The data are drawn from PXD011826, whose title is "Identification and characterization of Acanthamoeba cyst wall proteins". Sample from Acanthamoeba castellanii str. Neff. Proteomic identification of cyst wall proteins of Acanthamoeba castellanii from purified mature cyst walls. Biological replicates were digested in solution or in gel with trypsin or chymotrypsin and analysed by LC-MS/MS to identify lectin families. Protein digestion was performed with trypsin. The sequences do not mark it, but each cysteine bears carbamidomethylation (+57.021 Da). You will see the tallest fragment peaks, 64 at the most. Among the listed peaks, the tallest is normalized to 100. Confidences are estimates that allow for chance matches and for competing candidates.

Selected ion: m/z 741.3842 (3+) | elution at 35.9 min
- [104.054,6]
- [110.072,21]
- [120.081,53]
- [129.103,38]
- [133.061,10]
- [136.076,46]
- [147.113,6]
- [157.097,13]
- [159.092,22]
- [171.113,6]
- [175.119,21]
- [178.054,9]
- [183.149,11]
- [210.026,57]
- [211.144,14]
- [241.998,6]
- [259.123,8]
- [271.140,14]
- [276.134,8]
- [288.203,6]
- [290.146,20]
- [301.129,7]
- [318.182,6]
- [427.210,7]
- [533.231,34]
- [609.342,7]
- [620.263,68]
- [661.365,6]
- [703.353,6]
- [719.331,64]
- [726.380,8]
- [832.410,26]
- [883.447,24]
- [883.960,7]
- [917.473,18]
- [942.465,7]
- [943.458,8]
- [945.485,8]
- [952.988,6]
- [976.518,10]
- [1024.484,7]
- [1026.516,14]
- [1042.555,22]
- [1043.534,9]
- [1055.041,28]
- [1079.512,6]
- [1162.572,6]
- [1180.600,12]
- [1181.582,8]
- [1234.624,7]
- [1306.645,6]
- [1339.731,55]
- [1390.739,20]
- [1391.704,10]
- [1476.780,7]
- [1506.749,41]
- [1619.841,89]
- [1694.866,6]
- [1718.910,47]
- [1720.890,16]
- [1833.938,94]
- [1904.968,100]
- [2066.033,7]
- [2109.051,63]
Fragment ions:
620.263  y_6
719.331  y_7
1339.731  y_13
120.081  immonium F
129.103  a_2
533.231  y_5
832.410  y_8
159.092  immonium W
1042.555  y_10
110.072  immonium H
175.119  y_1
290.146  y_2
1390.739  b_13
271.140  b_3
157.097  b_2
1180.600  b_11
976.518  y_18(2+)
427.210  int. AAFH
1476.780  y_14
2066.033  y_19
661.365  y_13-H2O(2+)
1694.866  y_16
1162.572  b_11-H2O
Proposed peptides:
1) GVNWAAFHPSLPLIVSGADDR [almost certain, 99%]
Precursor mass error: +1.2 ppm | Intensity explained: 39%